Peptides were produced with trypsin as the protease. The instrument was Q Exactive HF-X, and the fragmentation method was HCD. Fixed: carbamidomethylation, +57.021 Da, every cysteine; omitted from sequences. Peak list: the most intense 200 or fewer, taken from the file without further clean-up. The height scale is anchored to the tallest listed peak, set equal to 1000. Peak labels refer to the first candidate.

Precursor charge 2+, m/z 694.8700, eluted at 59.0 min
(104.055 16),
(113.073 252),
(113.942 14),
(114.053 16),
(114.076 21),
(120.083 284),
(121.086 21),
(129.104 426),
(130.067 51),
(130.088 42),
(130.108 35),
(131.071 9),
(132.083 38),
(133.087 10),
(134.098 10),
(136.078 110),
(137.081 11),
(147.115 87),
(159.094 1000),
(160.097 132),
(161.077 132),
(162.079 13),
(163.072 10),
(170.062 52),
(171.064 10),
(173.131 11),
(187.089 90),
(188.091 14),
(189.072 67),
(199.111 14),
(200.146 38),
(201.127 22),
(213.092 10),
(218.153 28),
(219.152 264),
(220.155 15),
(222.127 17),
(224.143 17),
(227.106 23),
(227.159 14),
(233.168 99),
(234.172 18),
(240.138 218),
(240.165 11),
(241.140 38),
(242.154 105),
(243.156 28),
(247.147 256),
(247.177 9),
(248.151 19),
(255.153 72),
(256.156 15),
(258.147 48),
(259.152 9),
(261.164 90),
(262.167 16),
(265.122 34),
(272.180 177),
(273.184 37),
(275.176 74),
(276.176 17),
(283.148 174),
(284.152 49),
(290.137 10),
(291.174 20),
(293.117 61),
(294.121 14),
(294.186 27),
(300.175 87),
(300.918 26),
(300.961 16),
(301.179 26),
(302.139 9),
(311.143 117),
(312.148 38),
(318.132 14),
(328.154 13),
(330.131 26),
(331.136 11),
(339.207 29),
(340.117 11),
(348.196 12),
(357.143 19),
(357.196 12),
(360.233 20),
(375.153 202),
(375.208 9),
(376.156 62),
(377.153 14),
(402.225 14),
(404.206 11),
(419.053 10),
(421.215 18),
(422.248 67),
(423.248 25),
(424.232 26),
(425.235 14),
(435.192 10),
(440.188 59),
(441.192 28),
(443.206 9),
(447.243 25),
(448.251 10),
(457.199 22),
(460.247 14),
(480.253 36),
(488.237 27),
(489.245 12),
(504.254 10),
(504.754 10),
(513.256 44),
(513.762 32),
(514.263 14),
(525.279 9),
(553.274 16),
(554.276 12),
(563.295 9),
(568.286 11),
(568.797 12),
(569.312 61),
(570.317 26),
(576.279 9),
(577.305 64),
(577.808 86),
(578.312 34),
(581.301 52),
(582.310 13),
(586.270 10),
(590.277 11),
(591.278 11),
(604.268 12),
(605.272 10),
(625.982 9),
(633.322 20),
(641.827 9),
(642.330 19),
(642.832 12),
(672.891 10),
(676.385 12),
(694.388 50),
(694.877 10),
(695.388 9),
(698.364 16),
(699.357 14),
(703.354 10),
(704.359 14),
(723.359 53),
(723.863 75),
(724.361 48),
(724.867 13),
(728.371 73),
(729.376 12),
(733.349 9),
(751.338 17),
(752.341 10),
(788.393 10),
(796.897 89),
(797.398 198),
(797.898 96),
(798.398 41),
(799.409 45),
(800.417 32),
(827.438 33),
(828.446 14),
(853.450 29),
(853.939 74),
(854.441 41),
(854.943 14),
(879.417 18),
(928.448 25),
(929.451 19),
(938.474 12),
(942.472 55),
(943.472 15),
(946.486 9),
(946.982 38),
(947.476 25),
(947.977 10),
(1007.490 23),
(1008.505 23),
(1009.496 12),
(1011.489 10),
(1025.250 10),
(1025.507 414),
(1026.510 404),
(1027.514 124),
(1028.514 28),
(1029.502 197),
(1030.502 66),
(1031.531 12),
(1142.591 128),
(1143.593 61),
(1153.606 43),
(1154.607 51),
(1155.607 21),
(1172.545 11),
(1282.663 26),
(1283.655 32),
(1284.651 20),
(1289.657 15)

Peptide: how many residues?
12 residues long.

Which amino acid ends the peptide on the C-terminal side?
Lysine [K].

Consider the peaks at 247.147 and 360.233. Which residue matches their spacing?
Between the peaks lies a gap of 113.086, matching leucine or isoleucine (L/I), for which the residue mass is 113.084.

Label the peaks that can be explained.
y1-H2O (129.104) | immonium F (120.083) | a2 (219.152) | b2 (247.147) | y9 (1029.502) | y10 (1142.591) | y1 (147.115) | y6 (728.371) | y9 13C (1030.502) | y10 13C (1143.593) | y8 (942.472) | y5 (581.301) | y1-NH3 (130.088) | y4 (480.253) | y1-H2O 13C (130.108) | y7 (827.438) | y2 (294.186) | immonium F 13C (121.086) | b3 (360.233) | b2 13C (248.151) | y2-H2O (276.176) | y8 13C (943.472) | a2 13C (220.155) | y11 (1289.657) | y7 13C (828.446) | y5 13C (582.310) | int FIS (348.196) | y6 13C (729.376) | y9-H2O (1011.489) | int FTGE (435.192) | int SDV (302.139) | y5-H2O (563.295)

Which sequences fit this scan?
{"VFISDVFTGEFK": "99%"}
Probably co-isolated: GMWLFYEKPETEFFGAK (3+, m/z 694.01): b2 (189.072) | y2 (218.153) | y3 (275.176) | b3 (375.153) | y4 (422.248) | b4 (488.237) | y5 (569.312) | y6 (698.364) | y7 (799.409) | y8 (928.448) | y9 (1025.507) | y10 (1153.606)